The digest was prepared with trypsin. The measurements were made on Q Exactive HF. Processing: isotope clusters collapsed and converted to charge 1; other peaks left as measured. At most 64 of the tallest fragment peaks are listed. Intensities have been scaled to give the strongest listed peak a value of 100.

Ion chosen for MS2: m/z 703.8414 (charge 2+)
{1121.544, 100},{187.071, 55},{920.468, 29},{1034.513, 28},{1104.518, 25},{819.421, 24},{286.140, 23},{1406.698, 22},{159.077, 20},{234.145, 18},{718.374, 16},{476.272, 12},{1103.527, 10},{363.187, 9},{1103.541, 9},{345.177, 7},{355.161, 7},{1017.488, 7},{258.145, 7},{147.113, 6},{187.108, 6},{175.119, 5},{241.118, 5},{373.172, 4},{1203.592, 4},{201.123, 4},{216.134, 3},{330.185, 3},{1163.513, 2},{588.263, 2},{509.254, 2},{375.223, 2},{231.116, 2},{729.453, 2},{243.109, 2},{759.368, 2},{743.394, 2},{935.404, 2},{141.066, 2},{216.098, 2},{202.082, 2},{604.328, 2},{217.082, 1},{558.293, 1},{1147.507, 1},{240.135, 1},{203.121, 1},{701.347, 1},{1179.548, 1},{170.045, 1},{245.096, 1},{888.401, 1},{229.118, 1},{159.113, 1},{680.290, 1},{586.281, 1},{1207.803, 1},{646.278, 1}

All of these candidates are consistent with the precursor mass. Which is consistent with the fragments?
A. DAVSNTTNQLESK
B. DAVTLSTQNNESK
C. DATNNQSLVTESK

Option: A; peptide: DAVSNTTNQLESK. b and y ions that find a matching peak: 14 for A, 6 for B and 4 for C.

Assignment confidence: 99%
Fragment annotation: 1121.54 (y10), 187.07 (b2), 920.47 (y8), 1034.51 (y9), 1104.52 (y10-NH3), 819.42 (y7), 286.14 (b3), 159.08 (a2), 234.15 (y2), 718.37 (y6), 476.27 (y4), 1103.53 (y10-H2O), 363.19 (y3), 345.18 (y3-H2O), 355.16 (b4-H2O), 1017.49 (y9-NH3), 258.15 (a3), 147.11 (y1), 187.11 (internal VS), 373.17 (b4), 1203.59 (y11-NH3), 216.13 (y2-H2O), 588.26 (b6), 243.11 (internal NQ), 216.10 (internal NT), 202.08 (internal SN), 604.33 (y5), 217.08 (internal ES), 701.35 (y6-NH3), 159.11 (internal VS-CO)